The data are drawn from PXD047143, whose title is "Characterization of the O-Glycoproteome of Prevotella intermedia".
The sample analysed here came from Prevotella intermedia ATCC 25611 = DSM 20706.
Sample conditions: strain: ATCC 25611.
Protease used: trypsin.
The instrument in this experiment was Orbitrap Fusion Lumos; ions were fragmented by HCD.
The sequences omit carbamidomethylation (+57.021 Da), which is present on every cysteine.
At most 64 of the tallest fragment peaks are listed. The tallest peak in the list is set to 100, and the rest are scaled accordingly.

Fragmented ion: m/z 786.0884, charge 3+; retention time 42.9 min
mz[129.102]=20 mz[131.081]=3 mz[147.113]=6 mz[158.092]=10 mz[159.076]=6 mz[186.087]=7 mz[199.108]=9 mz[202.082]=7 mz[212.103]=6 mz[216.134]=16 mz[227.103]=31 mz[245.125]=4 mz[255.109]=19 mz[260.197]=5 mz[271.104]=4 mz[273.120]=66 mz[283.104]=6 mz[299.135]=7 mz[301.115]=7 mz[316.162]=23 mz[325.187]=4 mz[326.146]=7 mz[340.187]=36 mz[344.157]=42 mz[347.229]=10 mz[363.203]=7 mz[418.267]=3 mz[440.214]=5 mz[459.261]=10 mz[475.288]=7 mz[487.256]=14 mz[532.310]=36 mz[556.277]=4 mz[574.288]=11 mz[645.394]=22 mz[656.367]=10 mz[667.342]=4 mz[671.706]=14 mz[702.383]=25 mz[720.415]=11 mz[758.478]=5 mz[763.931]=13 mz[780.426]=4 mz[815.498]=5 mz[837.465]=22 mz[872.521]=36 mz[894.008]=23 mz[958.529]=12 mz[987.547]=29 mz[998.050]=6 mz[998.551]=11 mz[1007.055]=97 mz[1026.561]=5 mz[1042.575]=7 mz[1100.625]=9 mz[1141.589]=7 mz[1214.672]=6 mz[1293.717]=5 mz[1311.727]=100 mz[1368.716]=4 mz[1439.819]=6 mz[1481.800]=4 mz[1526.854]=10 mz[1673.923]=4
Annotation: y(14) 1311.727, y(20)(2+) 1007.055, b(3) 273.120, b(4) 344.157, y(10) 872.521, internal PEL 340.187, y(6) 532.310, internal PE 227.103, y(11) 987.547, internal PELFSK 702.383, a(4) 316.162, y(18)(2+) 894.008, y(7) 645.394, y(17)(2+) 837.465, y(1)-18 129.102, b(3)-18 255.109, internal SK 216.134, internal PELF 487.256, y(16)(2+) 763.931, y(19)(2+) 958.529, internal PELFS 574.288, y(20)-17(2+) 998.551, y(15)(2+) 720.415, y(14)(2+) 656.367, y(3) 347.229, y(16) 1526.854, internal NA-28 158.092, internal PE-28 199.108, y(12) 1100.625, internal NA 186.087, y(21)(2+) 1042.575, b(4)-18 326.146, y(5) 475.288, internal FSK 363.203, internal SN 202.082, y(13) 1214.672, b(2) 159.076, y(20)-18(2+) 998.050, y(1) 147.113, internal PN 212.103, y(15) 1439.819, y(2) 260.197, y(9) 815.498, y(14)-18 1293.717, y(8) 758.478, internal PNID 440.214, a(3) 245.125, internal PNI 325.187, y(17) 1673.923, y(4) 418.267, a(2) 131.081
Candidates:
- ASNAPELFSKPNIDGGLIGGASLK - 0.99
Modifications: none
Theoretical neutral mass: 2355.2434 Da
Cleavages seen: 22 of 23
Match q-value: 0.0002
Protein's organism: Prevotella intermedia
Neutral mass: 2355.243 Da
Stretches of unproven order: A1-S2